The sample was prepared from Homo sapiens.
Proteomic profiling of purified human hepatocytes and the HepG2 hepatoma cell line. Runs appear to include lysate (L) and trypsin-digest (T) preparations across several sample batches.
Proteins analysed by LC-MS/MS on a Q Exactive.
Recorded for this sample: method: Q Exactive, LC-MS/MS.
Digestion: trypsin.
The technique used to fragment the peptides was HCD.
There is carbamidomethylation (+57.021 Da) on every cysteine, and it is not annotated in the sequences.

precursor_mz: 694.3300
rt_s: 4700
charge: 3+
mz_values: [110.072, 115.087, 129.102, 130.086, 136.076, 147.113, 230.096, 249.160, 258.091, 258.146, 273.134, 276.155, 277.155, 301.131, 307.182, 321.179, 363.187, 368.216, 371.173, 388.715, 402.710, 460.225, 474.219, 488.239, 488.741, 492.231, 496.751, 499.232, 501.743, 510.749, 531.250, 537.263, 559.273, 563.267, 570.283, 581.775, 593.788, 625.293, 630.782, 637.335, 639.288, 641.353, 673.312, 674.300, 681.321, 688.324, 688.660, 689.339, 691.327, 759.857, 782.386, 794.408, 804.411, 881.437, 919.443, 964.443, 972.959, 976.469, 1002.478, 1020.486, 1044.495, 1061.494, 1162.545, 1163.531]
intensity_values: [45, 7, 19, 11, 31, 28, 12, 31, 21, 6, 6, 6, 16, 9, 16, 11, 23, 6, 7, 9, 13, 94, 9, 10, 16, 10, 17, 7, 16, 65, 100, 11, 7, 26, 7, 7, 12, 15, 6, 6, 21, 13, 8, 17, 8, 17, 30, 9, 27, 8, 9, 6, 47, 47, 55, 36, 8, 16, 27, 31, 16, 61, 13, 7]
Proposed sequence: HYRAIYDTPCIQAESEK
Confidence: firm, 99%
Other candidates: none found
Molecular formula: C90H137N25O30S
Error: -0.1 ppm
Share of listed intensity explained: 80%
Bonds covered: 13 of 16
Protein: 26S proteasome non-ATPase regulatory subunit 12 (PSMD12, O00232)
Taxon: Homo sapiens
Measured neutral mass: 2079.968 Da
Order not fixed by the main ion series: H1-Y2, R3-I5
Marked peaks:
immonium H: 110.072
y1-H2O+: 129.102
y1-NH3+: 130.086
immonium Y: 136.076
y1+: 147.113
internal PC-CO: 230.096
internal IY-CO: 249.160
internal PC: 258.091
y2-H2O+: 258.146
a2+: 273.134
y2+: 276.155
internal IY: 277.155
b2+: 301.131
b5++: 321.179
y3+: 363.187
internal PCI: 371.173
b6++: 402.710
b7++: 460.225
y4-H2O+: 474.219
y4+: 492.231
internal PCIQ: 499.232
b8-H2O++: 501.743
b8++: 510.749
y9++: 531.250
b9++: 559.273
y5+: 563.267
y10++: 581.775
b10-NH3++: 630.782
b10++: 639.288
b5+: 641.353
y6-H2O+: 673.312
y6-NH3+: 674.300
prec-H2O+++: 688.324
prec-NH3+++: 688.660
y6+: 691.327
b12++: 759.857
b6+: 804.411
b7+: 919.443
y8+: 964.443
b8-H2O+: 1002.478
b8+: 1020.486
y9+: 1061.494
y10+: 1162.545